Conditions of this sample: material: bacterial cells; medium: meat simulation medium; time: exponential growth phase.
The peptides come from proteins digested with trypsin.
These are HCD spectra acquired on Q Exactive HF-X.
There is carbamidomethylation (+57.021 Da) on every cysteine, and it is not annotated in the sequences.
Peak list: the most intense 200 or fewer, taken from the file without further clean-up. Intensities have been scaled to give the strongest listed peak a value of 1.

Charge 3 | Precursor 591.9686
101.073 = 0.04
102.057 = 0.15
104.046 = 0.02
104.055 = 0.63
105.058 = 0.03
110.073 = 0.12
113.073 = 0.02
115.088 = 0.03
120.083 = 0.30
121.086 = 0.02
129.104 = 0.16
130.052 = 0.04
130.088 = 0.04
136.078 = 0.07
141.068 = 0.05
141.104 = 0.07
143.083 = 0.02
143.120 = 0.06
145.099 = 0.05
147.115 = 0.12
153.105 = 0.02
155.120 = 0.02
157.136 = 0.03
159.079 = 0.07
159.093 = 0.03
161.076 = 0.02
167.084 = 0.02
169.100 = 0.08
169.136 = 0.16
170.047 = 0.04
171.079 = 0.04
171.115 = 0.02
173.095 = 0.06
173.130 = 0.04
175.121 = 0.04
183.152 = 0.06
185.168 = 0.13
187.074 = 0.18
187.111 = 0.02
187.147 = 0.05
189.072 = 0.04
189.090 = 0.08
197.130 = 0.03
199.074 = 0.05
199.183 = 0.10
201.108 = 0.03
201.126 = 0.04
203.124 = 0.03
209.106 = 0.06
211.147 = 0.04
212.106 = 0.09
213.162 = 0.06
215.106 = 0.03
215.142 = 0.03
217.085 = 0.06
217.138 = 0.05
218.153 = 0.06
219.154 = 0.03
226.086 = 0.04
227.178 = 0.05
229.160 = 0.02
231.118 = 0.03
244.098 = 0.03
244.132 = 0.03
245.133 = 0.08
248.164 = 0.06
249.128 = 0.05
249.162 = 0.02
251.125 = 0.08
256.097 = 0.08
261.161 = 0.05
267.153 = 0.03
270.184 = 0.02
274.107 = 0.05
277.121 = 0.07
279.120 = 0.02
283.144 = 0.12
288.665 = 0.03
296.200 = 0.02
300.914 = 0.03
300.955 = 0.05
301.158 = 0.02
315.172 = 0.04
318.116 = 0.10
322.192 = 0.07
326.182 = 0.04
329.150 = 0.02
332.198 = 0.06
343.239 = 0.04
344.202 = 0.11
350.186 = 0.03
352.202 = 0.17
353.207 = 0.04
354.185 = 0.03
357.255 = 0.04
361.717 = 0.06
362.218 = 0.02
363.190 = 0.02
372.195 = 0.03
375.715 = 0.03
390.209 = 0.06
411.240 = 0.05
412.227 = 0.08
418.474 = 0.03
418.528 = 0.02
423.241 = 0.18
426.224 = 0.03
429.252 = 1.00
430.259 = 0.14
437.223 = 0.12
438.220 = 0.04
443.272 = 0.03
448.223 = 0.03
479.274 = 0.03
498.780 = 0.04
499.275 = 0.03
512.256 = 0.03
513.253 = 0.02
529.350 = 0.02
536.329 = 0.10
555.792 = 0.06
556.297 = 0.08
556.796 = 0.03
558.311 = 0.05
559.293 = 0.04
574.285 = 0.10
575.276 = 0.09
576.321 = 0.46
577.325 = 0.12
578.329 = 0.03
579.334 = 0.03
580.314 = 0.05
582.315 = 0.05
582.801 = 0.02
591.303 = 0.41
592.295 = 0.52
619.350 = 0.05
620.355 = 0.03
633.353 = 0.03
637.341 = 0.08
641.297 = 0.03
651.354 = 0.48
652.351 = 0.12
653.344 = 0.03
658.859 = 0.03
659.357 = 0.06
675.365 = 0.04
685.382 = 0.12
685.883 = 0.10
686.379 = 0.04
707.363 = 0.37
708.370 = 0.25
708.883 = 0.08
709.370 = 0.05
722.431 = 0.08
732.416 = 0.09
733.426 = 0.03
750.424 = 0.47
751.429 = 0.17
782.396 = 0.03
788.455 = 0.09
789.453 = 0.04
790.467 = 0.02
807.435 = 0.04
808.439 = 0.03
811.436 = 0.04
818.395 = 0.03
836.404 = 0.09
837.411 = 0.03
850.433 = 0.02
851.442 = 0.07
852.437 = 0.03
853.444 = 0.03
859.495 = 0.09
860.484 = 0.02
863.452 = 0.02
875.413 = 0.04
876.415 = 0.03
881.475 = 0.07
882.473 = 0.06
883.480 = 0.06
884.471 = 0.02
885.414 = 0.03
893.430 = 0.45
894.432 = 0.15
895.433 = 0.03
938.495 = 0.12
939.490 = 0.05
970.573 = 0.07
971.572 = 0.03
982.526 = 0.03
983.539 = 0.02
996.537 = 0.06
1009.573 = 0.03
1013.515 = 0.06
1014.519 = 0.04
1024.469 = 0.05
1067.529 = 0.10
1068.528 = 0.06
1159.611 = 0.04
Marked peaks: 147.115 [y1 +K], 218.153 [y2 +A], 332.198 [y3 +N], 429.252 [y4 +P], 576.321 [y5 +F], 288.665 [y5++], 707.363 [y6 +M], 354.185 [y6++], 836.404 [y7 +E], 893.430 [y8 +G], 1024.469 [y9 +M], 215.142 [b2 +TI], 352.202 [b3 +H], 423.241 [b4 +A], 536.329 [b5 +I], 651.354 [b6 +D], 326.182 [b6++], 750.424 [b7 +V], 375.715 [b7++], 881.475 [b8 +M], 938.495 [b9 +G], 1067.529 [b10 +E], 129.104 [y1-H2O], 130.088 [y1-NH3], 201.126 [y2-NH3], 315.172 [y3-NH3], 411.240 [y4-H2O], 412.227 [y4-NH3], 559.293 [y5-NH3], 818.395 [y7-H2O], 875.413 [y8-H2O], 197.130 [b2-H2O], 732.416 [b7-H2O], 863.452 [b8-H2O], 187.147 [a2], 722.431 [a7], 159.079 [int GE-CO], 161.076 [int MG-CO], 187.074 [int GE], 187.111 [int DV-CO], 189.072 [int MG], 203.124 [int VM-CO], 209.106 [int HA], 212.106 [int PN], 215.106 [int DV], 217.138 [int FP-CO], 231.118 [int VM], 245.133 [int FP], 251.125 [int MF-CO], 279.120 [int MF], 283.144 [int PNA], 318.116 [int MGE], 322.192 [int IHA], 437.223 [int HAID], 102.057 [E immonium], 104.055 [M immonium], 110.073 [H immonium], 120.083 [F immonium], 105.058 [M immonium isotope], 121.086 [F immonium isotope], 353.207 [b3 isotope], 430.259 [y4 isotope], 577.325 [y5 isotope], 578.329 [y5 2nd isotope], 708.370 [y6 isotope], 709.370 [y6 2nd isotope], 733.426 [b7-H2O isotope], 751.429 [b7 isotope], 837.411 [y7 isotope], 876.415 [y8-H2O isotope], 882.473 [b8 isotope], 883.480 [b8 2nd isotope], 894.432 [y8 isotope], 895.433 [y8 2nd isotope], 939.490 [b9 isotope], 1068.528 [b10 isotope]
Assignment: TIHAIDVMGEMFPNAK
Estimated probability: 0.99
Next best: none
Elemental formula: C78H124N20O23S2; Cleavages seen: 14 of 15; Protein: Endonuclease III (nth, A0A2R8A118); Species: Carnobacterium divergens